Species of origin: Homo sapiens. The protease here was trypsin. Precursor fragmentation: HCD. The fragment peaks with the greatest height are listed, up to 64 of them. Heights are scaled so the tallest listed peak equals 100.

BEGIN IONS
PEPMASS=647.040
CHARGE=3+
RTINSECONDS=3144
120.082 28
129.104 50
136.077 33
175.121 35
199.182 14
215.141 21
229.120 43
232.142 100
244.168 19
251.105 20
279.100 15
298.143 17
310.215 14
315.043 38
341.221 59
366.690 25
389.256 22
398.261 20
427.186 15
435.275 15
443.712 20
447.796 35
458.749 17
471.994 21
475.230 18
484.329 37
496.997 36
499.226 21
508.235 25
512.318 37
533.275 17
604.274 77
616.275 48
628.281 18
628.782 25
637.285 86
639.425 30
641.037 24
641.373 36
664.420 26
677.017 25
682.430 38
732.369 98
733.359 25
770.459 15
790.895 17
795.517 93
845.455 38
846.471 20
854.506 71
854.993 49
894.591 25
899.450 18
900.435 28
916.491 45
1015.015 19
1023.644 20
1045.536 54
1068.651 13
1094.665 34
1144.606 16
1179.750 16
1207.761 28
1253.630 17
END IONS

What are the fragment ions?
175.121: y1 +R | 232.142: y2 +G | 475.230: y4 +QD | 604.274: y5 +E | 732.369: y6 +K | 366.690: y6²⁺ | 845.455: y7 +I | 916.491: y8 +A | 458.749: y8²⁺ | 1045.536: y9 +E | 1144.606: y10 +V | 484.329: b4 | 682.430: b6 +PT | 795.517: b7 +L | 398.261: b7²⁺ | 894.591: b8 +V | 447.796: b8²⁺ | 512.318: b9²⁺ +E | 1094.665: b10 +A | 1207.761: b11 +I | 664.420: b6-H2O | 389.256: b7-H2O²⁺ | 1179.750: a11 | 641.037: prec-H2O³⁺ | 641.373: prec-NH3³⁺ | 215.141: internal-TI | 229.120: internal-VE

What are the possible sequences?
RTIIPTLVEAIKEQDGR
Assignment confidence: confident

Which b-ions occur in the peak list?
b4, b6, b7, b8, b9, b10 and b11.